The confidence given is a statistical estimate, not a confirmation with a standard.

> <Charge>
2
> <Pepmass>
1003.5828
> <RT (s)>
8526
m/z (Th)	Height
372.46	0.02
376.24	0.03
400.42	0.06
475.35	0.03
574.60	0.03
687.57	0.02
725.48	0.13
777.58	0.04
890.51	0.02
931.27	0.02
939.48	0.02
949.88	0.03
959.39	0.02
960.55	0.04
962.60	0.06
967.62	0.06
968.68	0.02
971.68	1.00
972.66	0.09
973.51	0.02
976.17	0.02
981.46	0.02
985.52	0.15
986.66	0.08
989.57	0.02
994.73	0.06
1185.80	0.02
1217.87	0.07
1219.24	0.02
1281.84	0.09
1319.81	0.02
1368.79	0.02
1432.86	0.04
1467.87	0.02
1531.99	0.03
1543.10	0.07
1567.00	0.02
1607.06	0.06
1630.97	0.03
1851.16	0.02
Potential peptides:
* [TMT6plex]-GIPLDSSSSM[Oxidation]VIVVK[TMT6plex] (prob. 99%)
PTMs: a TMT 6/10/11-plex tag on the N-terminus, oxidation on M10 and a TMT 6/10/11-plex tag on K15; Calculated monoisotopic mass: 2005.1535 Da; Matched intensity: 27%; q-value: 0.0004; Protein match: Myoferlin (Myof, B9EK95); Precursor neutral mass: 2005.151 Da; Order not fixed by the main ion series: G1-I2, P3-D5, S9-V11
Interpreted peaks: 725.48 [b5]; 1281.84 [y10]; 986.66 [b8]; 1607.06 [y13]; 994.73 [prec-H2O++]; 400.42 [b2]; 1432.86 [b12]; 376.24 [y1]; 1531.99 [b13]; 475.35 [y2]; 574.60 [y3]; 1630.97 [b14]; 1319.81 [b11]; 372.46 [a2]; 687.57 [y4]

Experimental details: Taxon: Mus musculus. A biotinylated, photoreactive chemoproteomics probe mimicking the osteogenic oxysterol 20(S)-hydroxycholesterol was used to map its protein interactors in membranes of living mouse fibroblasts. Probe pulldowns with competition by 20(S)-hydroxycholesterol and related sterols were quantified by TMT multiplexing or label-free analysis. The sample: strain: NIH3T3; material: cell lysate; extract: biotinylated 20(S)-hydroxycholesterol probe pulldown; method: TMT10plex labelling, real-time search. Enzymatic digestion was performed using trypsin. Fragmented using CID. Low-resolution MS/MS; allow 0.5 m/z on fragment masses.